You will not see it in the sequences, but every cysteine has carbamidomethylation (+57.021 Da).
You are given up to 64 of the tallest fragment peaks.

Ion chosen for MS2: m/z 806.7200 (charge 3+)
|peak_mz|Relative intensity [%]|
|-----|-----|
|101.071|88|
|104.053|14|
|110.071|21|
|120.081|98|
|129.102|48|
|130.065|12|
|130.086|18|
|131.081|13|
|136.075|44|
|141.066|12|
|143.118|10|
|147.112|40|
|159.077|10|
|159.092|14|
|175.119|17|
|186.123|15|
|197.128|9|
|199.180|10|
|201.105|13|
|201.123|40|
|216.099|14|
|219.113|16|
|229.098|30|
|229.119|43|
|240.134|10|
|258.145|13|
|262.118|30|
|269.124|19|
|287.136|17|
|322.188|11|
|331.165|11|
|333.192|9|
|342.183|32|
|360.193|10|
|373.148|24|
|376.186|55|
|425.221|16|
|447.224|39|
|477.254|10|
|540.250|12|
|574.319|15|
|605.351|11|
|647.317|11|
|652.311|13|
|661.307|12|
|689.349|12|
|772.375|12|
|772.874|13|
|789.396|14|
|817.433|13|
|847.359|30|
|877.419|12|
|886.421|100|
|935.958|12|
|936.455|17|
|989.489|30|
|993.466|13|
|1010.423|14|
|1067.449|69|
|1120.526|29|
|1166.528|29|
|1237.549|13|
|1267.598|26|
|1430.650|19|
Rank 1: ASQFNVPMLYFMGDKDGQLEK
Estimated confidence: 0.99
Other possibilities: nothing close
Precursor error: -0.6 ppm; Bonds covered: 13 of 20; Protein: A-kinase anchor protein 4 (AKAP4, Q5JQC9); Residues: 783-803; Residues whose order the peaks leave open: A1-S2, F4-N5, P7-M8, G13-D14, G17-E20
Fragment assignments: {"147.112": "y1 +K", "574.319": "y5", "689.349": "y6 +D", "817.433": "y7 +K", "989.489": "y9 +GD", "1120.526": "y10 +M", "1267.598": "y11 +F", "1430.650": "y12 +Y", "772.375": "y13^2+ +L", "886.421": "y15^2+ +PM", "935.958": "y16^2+ +V", "159.077": "b2 +AS", "287.136": "b3 +Q", "647.317": "b6 +FNV", "129.102": "y1-H2O", "130.086": "y1-NH3", "258.145": "y2-H2O", "877.419": "y15-H2O^2+", "141.066": "b2-H2O", "269.124": "b3-H2O", "131.081": "a2", "342.183": "int. PML", "652.311": "int. PMLYF", "101.071": "imm(Q)", "104.053": "imm(M)", "120.081": "imm(F)", "136.075": "imm(Y)", "772.874": "y13^2+ isotope", "936.455": "y16^2+ isotope"}
Looks chimeric with: DLFAVGYGSYDFMK, charge 2, m/z 806.87; its peaks: b2 229.119, b3 376.186, y3 425.221, b4 447.224, y4 540.250, y7 847.359, y8 1010.423, y9 1067.449, y11 1237.549

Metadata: Organism: Homo sapiens. Sample conditions: material: ejaculated spermatozoa. Fragmented using HCD.